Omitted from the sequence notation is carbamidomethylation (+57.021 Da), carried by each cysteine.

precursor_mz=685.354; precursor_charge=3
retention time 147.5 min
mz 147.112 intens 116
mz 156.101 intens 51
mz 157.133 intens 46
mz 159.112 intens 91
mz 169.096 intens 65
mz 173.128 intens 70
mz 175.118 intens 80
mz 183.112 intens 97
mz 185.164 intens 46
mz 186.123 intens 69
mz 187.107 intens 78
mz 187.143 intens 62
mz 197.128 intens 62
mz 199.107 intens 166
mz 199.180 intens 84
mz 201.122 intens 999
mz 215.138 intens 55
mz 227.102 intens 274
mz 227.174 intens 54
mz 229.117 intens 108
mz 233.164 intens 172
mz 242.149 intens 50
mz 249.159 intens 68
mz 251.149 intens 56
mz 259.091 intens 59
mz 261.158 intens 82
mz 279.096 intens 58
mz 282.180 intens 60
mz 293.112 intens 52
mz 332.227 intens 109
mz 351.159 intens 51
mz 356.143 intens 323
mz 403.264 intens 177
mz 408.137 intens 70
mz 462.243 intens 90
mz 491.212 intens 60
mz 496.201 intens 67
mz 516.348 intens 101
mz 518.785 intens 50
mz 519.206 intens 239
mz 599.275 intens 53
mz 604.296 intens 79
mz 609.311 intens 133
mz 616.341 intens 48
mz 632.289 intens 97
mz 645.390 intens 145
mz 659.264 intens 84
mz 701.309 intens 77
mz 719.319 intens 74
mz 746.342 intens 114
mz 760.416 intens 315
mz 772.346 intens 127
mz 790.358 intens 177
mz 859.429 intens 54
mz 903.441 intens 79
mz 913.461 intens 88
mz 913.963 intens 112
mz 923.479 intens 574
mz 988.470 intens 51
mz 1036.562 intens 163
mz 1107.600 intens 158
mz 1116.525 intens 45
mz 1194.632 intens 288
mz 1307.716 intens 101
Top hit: DLPEEYLSAIYDEIAGKK
Confidence: fairly confident
Molecular formula: C93H144N20O32; Monoisotopic mass: 2053.0256 Da; Share of listed intensity explained: 68%; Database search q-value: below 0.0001; Order not fixed by the main ion series: D1-L2, P3-Y6, G16-K17
Annotated peaks:
mz 147.112 intens 116 (y1)
mz 156.101 intens 51 (?)
mz 157.133 intens 46 (?)
mz 159.112 intens 91 (?)
mz 169.096 intens 65 (?)
mz 173.128 intens 70 (?)
mz 175.118 intens 80 (?)
mz 183.112 intens 97 (?)
mz 185.164 intens 46 (?)
mz 186.123 intens 69 (internal-GK)
mz 187.107 intens 78 (?)
mz 187.143 intens 62 (?)
mz 197.128 intens 62 (?)
mz 199.107 intens 166 (internal-PE-CO)
mz 199.180 intens 84 (?)
mz 201.122 intens 999 (a2)
mz 215.138 intens 55 (?)
mz 227.102 intens 274 (internal-PE)
mz 227.174 intens 54 (?)
mz 229.117 intens 108 (b2)
mz 233.164 intens 172 (?)
mz 242.149 intens 50 (internal-IAG)
mz 249.159 intens 68 (?)
mz 251.149 intens 56 (?)
mz 259.091 intens 59 (internal-EE)
mz 261.158 intens 82 (?)
mz 279.096 intens 58 (internal-YD)
mz 282.180 intens 60 (?)
mz 293.112 intens 52 (internal-EY)
mz 332.227 intens 109 (y3)
mz 351.159 intens 51 (?)
mz 356.143 intens 323 (internal-PEE)
mz 403.264 intens 177 (y4)
mz 408.137 intens 70 (internal-YDE)
mz 462.243 intens 90 (y8²⁺)
mz 491.212 intens 60 (?)
mz 496.201 intens 67 (?)
mz 516.348 intens 101 (y5)
mz 518.785 intens 50 (y9²⁺)
mz 519.206 intens 239 (internal-PEEY)
mz 599.275 intens 53 (?)
mz 604.296 intens 79 (?)
mz 609.311 intens 133 (y16³⁺)
mz 616.341 intens 48 (?)
mz 632.289 intens 97 (internal-PEEYL)
mz 645.390 intens 145 (y6)
mz 659.264 intens 84 (?)
mz 701.309 intens 77 (?)
mz 719.319 intens 74 (internal-PEEYLS)
mz 746.342 intens 114 (?)
mz 760.416 intens 315 (y7)
mz 772.346 intens 127 (?)
mz 790.358 intens 177 (?)
mz 859.429 intens 54 (?)
mz 903.441 intens 79 (?)
mz 913.461 intens 88 (y16²⁺)
mz 913.963 intens 112 (y16²⁺+i)
mz 923.479 intens 574 (y8)
mz 988.470 intens 51 (?)
mz 1036.562 intens 163 (y9)
mz 1107.600 intens 158 (y10)
mz 1116.525 intens 45 (?)
mz 1194.632 intens 288 (y11)
mz 1307.716 intens 101 (y12)

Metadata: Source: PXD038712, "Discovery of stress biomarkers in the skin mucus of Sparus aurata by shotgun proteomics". The sample comes from Sparus aurata. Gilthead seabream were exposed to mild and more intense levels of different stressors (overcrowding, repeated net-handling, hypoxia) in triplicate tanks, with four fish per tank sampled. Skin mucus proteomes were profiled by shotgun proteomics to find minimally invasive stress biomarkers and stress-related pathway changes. Digestion: trypsin. Acquisition instrument: Q Exactive.